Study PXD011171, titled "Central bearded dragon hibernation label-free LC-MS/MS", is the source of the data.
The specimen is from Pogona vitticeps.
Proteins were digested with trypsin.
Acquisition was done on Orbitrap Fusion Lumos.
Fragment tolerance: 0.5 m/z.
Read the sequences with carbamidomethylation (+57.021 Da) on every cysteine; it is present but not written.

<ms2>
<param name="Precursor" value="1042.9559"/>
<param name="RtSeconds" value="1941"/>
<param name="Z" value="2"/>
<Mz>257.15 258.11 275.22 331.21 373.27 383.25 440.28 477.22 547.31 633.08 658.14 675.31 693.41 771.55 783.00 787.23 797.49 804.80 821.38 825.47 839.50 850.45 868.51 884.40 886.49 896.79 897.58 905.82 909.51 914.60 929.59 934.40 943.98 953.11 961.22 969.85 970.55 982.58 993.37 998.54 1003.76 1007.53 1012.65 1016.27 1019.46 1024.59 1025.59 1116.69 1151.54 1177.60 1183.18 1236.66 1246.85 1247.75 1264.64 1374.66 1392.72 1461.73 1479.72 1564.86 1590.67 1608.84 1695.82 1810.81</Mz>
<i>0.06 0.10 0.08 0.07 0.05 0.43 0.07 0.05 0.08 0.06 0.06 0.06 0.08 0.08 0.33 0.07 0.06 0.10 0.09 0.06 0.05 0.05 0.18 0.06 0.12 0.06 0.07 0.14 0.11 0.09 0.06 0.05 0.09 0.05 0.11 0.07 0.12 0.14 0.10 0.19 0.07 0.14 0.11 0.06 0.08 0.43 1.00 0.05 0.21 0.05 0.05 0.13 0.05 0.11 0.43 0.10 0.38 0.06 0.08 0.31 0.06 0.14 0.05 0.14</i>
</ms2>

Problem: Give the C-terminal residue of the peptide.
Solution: Residue: glutamine (Q).

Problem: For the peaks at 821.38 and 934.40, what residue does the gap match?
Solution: The spacing comes out at 113.02. That corresponds to leucine or isoleucine (L/I), residue mass 113.08.

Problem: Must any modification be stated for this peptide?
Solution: None to report.

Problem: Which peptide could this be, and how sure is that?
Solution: SKHSPNEEQNIQSESDQQ
Confidence: 0.99

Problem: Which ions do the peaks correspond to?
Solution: 257.15 y2-H2O, 258.11 y2-NH3, 275.22 y2, 373.27 y3-NH3, 440.28 b4, 477.22 y4, 675.31 y6-H2O, 693.41 y6, 821.38 y7, 909.51 b8, 934.40 y8, 1019.46 b9-H2O, 1151.54 b10, 1236.66 a11, 1247.75 b11-NH3, 1264.64 b11, 1374.66 b12-H2O, 1392.72 b12, 1461.73 b13-H2O, 1479.72 b13, 1590.67 b14-H2O, 1608.84 b14, 1695.82 b15, 1810.81 b16

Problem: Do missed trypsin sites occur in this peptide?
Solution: missed=1; after K2.

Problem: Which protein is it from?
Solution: Protein farnesyltransferase/geranylgeranyltransferase type-1 subunit alpha (FNTA, A0A6J0U8E7), residues 343 to 360.

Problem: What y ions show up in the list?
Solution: y2, y4, y6, y7 and y8.